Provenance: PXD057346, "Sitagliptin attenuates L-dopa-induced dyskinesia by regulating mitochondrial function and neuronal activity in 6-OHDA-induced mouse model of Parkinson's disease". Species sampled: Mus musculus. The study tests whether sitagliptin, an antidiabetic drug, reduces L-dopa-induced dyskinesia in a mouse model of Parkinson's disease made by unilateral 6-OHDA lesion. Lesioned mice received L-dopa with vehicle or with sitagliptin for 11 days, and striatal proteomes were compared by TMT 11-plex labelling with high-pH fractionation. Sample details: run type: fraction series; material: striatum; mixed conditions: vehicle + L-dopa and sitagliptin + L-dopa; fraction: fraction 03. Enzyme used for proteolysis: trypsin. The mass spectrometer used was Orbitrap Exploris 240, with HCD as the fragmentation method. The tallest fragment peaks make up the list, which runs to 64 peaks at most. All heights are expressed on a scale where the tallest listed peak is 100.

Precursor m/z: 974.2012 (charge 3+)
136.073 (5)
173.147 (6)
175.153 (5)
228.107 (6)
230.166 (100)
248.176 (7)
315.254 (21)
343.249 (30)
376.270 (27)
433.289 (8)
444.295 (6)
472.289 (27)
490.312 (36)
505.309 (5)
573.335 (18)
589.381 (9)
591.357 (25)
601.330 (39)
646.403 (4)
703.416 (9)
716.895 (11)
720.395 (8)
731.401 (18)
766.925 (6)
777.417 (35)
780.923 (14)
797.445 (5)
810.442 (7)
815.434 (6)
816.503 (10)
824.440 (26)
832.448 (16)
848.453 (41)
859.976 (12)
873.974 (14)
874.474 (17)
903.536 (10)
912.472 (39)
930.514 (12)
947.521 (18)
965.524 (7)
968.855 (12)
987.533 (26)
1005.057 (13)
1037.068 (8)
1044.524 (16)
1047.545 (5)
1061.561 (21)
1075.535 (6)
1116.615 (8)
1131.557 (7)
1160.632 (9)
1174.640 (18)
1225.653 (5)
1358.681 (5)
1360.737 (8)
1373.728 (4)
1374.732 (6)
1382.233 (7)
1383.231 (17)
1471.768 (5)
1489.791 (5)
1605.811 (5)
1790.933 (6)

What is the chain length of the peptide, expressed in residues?
A total of 21 residues.

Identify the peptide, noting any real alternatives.
- [+229.1629]-LEEPVDYK[+229.1629]QSVLNVAGETGGK[+229.1629] 0.99

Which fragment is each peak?
* 230.166 = whole tag
* 848.453 = y7
* 601.330 = b3
* 912.472 = b6
* 490.312 = y3
* 777.417 = y6
* 343.249 = b1
* 472.289 = b2
* 376.270 = y1
* 824.440 = b10++
* 987.533 = b13++
* 591.357 = y4
* 315.254 = a1
* 1061.561 = y9
* 1174.640 = y10
* 947.521 = y8
* 573.335 = a3
* 874.474 = b11++ M+1
* 780.923 = b9++
* 873.974 = b11++
* 1005.057 = y15++
* 930.514 = b12++
* 716.895 = b8++
* 1160.632 = y18++
* 720.395 = y5
* 1037.068 = b14++
* 433.289 = y2
* 1360.737 = y12
* 815.434 = b10-H2O++
* 1075.535 = b7
* 444.295 = a2
* 136.073 = imm Y
* 1471.768 = y13-NH3
* 797.445 = b5
* 1047.545 = a7